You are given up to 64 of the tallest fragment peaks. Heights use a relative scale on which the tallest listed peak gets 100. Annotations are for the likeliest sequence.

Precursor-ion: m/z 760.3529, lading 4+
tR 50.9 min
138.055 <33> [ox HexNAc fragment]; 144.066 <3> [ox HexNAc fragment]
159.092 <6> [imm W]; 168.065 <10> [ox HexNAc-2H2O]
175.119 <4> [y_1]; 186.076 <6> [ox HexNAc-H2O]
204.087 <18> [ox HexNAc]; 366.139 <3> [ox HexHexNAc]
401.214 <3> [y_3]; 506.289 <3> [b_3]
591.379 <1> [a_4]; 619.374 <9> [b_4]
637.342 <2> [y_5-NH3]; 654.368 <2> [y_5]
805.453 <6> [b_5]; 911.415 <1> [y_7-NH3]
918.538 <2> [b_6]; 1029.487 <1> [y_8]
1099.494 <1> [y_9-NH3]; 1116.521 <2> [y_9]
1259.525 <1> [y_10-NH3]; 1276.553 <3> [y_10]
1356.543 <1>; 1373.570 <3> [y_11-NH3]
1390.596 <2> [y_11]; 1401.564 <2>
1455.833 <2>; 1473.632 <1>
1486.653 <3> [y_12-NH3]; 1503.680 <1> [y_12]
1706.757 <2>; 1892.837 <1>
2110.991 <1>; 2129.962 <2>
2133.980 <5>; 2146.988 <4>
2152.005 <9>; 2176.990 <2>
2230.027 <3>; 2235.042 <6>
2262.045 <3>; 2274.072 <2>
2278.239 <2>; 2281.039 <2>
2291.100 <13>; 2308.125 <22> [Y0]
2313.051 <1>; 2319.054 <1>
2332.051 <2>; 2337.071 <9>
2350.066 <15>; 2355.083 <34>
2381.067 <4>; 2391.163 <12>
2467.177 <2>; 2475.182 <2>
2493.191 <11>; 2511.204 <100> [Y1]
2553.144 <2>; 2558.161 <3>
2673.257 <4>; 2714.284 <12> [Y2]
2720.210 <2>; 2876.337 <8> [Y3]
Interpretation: [TMTpro]-GGSLWLN[Glycan:HexNAc2Hex2]C[Carbamidomethyl]STNC[Carbamidomethyl]PRPER
Posterior probability: 0.90
Modifications: a TMTpro tag on the N-terminus, an N-glycan of composition HexNAc2Hex2 on N7, carbamidomethylation on C8 and carbamidomethylation on C12
Chemical formula: C118[13C]7H201N31[15N]2O50S2
Precursor mass error: +0.3 ppm
Share of listed intensity explained: 62%
Backbone bonds with an ion: 10 of 16
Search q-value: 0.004

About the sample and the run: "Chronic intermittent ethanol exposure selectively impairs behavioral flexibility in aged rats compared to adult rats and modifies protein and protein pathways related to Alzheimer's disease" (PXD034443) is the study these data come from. The sample analysed here came from Rattus norvegicus. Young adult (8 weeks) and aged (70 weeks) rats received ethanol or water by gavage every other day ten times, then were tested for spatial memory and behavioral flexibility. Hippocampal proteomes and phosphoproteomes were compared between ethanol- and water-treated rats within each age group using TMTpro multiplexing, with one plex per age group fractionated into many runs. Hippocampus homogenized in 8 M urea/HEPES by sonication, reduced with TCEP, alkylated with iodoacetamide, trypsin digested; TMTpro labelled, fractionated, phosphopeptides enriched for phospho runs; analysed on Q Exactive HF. Experimental condition: material: hippocampus; time: young adult (8 weeks old at start); tmt mix: ethanol gavage and water gavage rats; fraction: 3. Peptides were produced with trypsin as the protease. Which instrument? Q Exactive HF.